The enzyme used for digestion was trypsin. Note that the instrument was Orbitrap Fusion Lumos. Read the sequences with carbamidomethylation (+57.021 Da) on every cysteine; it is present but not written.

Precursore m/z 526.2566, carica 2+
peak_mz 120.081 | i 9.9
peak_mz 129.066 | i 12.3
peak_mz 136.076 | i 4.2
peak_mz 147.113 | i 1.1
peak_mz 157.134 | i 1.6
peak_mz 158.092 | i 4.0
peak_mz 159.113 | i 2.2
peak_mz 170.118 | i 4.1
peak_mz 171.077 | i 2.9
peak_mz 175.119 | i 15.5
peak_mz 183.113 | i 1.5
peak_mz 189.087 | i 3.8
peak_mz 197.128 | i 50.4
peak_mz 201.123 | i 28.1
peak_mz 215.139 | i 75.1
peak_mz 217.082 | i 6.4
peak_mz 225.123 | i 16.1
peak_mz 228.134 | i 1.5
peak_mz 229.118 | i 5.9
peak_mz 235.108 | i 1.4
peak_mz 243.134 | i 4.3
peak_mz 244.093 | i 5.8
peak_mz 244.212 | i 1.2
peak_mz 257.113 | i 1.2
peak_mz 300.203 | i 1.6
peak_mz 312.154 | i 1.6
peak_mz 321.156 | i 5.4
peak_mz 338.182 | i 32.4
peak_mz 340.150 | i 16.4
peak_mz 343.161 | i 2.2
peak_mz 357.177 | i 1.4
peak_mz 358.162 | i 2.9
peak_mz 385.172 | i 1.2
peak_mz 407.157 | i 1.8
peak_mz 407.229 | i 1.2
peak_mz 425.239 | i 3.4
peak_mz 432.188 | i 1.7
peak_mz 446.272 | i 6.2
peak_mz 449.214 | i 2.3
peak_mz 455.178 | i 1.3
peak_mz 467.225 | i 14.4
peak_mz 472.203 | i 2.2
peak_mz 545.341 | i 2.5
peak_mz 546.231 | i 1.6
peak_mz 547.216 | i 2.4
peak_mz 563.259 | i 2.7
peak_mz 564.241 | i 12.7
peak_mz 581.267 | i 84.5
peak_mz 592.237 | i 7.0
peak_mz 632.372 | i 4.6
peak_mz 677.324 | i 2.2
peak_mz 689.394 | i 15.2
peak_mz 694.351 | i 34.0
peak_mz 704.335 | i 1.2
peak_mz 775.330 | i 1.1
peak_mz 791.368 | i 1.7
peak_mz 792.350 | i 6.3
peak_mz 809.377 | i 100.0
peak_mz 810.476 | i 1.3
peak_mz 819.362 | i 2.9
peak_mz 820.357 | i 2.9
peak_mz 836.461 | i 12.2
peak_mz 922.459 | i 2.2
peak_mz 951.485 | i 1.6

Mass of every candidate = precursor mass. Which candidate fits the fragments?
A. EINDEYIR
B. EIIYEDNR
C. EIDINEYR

Choose C, EIDINEYR. Matched b and y fragment ions: 6 for A, 4 for B and 9 for C.

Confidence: 99%
Annotated peaks:
136.076	immonium Y
158.092	y1-NH3
175.119	y1
201.123	internal ID-CO
215.139	a2
225.123	b2-H2O
228.134	internal IN
229.118	internal ID
243.134	b2
244.093	internal NE
321.156	y2-NH3
338.182	y2
340.150	b3-H2O
343.161	internal DIN
357.177	internal INE
358.162	b3
407.157	internal NEY
449.214	y3-H2O
467.225	y3
472.203	internal DINE
563.259	y4-H2O
564.241	y4-NH3
581.267	y4
677.324	y5-NH3
694.351	y5
791.368	y6-H2O
792.350	y6-NH3
809.377	y6
922.459	y7